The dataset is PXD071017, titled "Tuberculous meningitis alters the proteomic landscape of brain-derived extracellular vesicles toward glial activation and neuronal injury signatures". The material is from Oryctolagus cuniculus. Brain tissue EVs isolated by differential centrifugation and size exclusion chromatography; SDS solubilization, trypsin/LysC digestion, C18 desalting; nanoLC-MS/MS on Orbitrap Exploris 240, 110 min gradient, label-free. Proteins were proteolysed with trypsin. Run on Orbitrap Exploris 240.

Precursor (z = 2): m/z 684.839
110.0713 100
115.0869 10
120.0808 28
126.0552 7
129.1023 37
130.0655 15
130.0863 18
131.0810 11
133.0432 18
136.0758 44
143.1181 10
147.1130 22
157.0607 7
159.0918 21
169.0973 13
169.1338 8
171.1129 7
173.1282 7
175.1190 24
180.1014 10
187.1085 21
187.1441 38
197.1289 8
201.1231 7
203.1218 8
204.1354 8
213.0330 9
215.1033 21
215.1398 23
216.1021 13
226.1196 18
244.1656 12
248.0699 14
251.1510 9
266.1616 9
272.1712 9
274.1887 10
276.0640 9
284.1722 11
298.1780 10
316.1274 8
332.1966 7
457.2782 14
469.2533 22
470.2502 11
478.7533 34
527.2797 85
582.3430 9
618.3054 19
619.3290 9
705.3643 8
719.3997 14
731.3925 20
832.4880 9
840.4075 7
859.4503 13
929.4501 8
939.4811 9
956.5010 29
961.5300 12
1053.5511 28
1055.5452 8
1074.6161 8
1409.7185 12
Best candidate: WEPPQISC(cam)VPR 99%
Modified residues: carbamidomethylation on C8
Molecular formula: C61H93N17O17S
Matched intensity: 29%
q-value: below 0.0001
From protein: Brevican (BCAN, G1U8W5)
Organism: Oryctolagus cuniculus
Observed mass: 1367.663 Da
Order taken from the database: W1-E2, S7-V9
Peak labels:
m/z 133.0432: Imm-C(cam)
m/z 159.0918: Imm-W
m/z 175.1190: y1
m/z 272.1712: y2
m/z 316.1274: b2
m/z 478.7533: y8++
m/z 527.2797: y9++
m/z 618.3054: y5
m/z 731.3925: y6
m/z 859.4503: y7
m/z 939.4811: y8-NH3
m/z 956.5010: y8
m/z 1053.5511: y9